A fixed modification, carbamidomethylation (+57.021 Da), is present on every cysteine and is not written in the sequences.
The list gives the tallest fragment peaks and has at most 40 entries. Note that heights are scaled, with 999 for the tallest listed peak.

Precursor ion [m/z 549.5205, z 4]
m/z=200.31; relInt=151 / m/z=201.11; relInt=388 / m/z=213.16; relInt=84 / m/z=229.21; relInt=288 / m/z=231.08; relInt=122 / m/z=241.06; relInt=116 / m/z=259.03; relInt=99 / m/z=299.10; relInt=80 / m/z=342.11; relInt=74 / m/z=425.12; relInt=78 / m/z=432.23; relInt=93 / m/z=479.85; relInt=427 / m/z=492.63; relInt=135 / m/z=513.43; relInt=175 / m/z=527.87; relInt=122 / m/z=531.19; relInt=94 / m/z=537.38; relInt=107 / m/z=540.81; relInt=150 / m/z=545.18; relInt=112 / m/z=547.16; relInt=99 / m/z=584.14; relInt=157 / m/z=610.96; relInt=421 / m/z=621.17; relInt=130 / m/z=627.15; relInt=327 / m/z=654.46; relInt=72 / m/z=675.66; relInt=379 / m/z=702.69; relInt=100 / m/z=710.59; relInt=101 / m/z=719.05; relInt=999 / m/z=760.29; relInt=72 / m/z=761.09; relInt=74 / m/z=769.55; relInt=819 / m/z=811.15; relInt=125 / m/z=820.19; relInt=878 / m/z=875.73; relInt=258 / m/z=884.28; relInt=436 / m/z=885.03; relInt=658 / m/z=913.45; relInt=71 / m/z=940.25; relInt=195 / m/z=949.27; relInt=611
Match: AQVEETTSEFDREKLQER
Reliability: near certain
Not ruled out: n/a
PTMs: none
Calculated mass: 2194.0502 Da
Share of listed intensity explained: 59%
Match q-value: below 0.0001
Taxon: Bacillus subtilis
Order not shown by the fragments: A1-Q2, D11-L15, Q16-R18
Peak assignments:
432.23 → y(3)
537.38 → y(8)++
610.96 → y(9)++
675.66 → y(10)++
719.05 → y(11)++
769.55 → y(12)++
513.43 → y(12)+++
820.19 → y(13)++
547.16 → y(13)+++
884.28 → y(14)++
949.27 → y(15)++
200.31 → b(2)
299.10 → b(3)
760.29 → y(12)-H2O++
811.15 → y(13)-H2O++
479.85 → y(11)+++ or y(7)++

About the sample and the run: Sample: Bacillus subtilis subsp. subtilis NCIB 3610 = ATCC 6051 = DSM 10. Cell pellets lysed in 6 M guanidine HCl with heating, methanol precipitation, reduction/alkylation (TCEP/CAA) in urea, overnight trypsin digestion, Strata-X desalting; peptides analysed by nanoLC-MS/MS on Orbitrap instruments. Sample details: strain: NCIB 3610; material: pellicle biofilm cells; time: 28 h. The protein sample was treated with trypsin for digestion. Precursor fragmentation: HCD. Expect fragment mass errors of up to 0.5 m/z.